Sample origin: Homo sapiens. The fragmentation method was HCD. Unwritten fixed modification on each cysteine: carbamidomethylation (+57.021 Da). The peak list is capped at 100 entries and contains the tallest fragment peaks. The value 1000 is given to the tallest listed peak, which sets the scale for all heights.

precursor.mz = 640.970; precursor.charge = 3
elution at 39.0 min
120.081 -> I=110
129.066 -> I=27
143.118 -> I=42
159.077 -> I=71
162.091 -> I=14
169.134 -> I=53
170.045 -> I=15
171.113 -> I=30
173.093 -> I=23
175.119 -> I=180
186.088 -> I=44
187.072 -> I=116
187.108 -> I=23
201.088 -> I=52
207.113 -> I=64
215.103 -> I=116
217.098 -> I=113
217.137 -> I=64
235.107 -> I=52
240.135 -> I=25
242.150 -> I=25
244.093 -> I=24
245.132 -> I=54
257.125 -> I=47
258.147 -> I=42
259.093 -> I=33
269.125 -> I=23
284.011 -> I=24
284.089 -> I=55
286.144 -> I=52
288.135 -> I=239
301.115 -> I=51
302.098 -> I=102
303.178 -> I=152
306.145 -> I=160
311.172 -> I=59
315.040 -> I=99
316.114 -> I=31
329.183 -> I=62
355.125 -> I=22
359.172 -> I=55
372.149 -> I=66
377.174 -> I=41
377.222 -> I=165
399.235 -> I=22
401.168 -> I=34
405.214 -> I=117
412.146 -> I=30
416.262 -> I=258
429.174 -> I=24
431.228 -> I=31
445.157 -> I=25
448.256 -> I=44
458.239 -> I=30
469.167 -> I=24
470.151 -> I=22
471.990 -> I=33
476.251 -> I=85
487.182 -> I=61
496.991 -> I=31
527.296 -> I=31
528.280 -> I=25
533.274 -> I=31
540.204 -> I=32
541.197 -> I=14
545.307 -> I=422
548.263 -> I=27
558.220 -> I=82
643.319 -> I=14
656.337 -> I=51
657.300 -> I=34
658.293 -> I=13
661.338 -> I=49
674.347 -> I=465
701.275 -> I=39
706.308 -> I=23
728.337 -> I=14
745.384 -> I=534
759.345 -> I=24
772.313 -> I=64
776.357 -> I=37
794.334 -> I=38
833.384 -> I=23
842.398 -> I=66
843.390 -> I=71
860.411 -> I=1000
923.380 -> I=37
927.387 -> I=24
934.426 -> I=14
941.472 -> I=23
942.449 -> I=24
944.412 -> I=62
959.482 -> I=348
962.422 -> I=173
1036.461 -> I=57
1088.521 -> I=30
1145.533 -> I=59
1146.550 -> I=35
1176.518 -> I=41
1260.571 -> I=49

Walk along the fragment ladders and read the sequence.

Precursor m/z = 640.970, charge = 3+, neutral mass = 1919.888 Da.

The y ladder begins at 19.018 (water plus a proton) and is read from the C-terminus:
y1 175.119: +156.101 = R
y2 303.178: +128.059 = Q
y3 416.262: +113.084 = L/I
y4 545.307: +129.045 = E
y5 674.347: +129.040 = E
y6 745.384: +71.037 = A
y7 860.411: +115.027 = D
y8 959.482: +99.071 = V
y9 1088.521: +129.039 = E
y11 1260.571: +172.050 = a gap that fits D + G (order open)
The whole peptide (MH+) lies 660.32 above the last y ion, matching a stretch that the mass alone does not identify

Here is the b series, read from the N-terminus and starting from a proton (1.007):
b2 235.107: +234.100 = a gap that fits A + Y, or F + S, or H + P (order open)
b3 306.145: +71.038 = A
b4 405.214: +99.069 = V
b5 476.251: +71.037 = A
b6 533.274: +57.023 = G
b8 776.357: +243.083 = a gap that fits D + Q, or E + N, or G + W (order open)
b9 833.384: +57.027 = G
b10 962.422: +129.038 = E
b12 1176.518: +214.096 = a gap that fits D + V (order open)

The complement of y 1260.571 lies 128.06 from b 533.274: Q
The complement of y 1260.571 lies 115.03 from b 776.357: D

Result: [234.100]AVAGQDGEVDAEELQR, incomplete where a mass is shown. L is written for L/I.

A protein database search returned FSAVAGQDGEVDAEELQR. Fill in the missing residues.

234.100 = FS (calculated 234.100)
Whole peptide: calculated 1919.886 Da, measured 1919.888.

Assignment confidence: 0.99
Fragment annotation: immonium F 120.081; internal AG 129.066; internal AV-CO 143.118; internal SA 159.077; internal AV 171.113; internal AE-CO 173.093; y1 175.119; internal GQ 186.088; internal GE 187.072; internal VD-CO 187.108; internal AE 201.088; a2 207.113; internal VD 215.103; b2-H2O 217.098; b2 235.107; internal SAV-H2O 240.135; internal LQ 242.150; internal QD 244.093; internal AGQ 257.125; internal SAV 258.147; internal EE 259.093; internal DGE-H2O 284.089; b3-H2O 288.135; internal GQD 301.115; internal DGE 302.098; y2 303.178; b3 306.145; internal DAE 316.114; internal SAVA 329.183; internal AGQD 372.149; a4 377.222; y3-NH3 399.235; internal DGEV 401.168; b4 405.214; y3 416.262; internal DAEE 445.157; a5 448.256; b5-H2O 458.239; b5 476.251; y4-H2O 527.296; y4-NH3 528.280; b6 533.274; y4 545.307; b7-H2O 643.319; y5-H2O 656.337; y5 674.347; y6 745.384; b8 776.357; b9 833.384; y7-H2O 842.398; y7-NH3 843.390; y7 860.411; a10 934.426; y8-H2O 941.472; y8-NH3 942.449; b10-H2O 944.412; y8 959.482; b10 962.422; y9 1088.521; b12 1176.518; y11 1260.571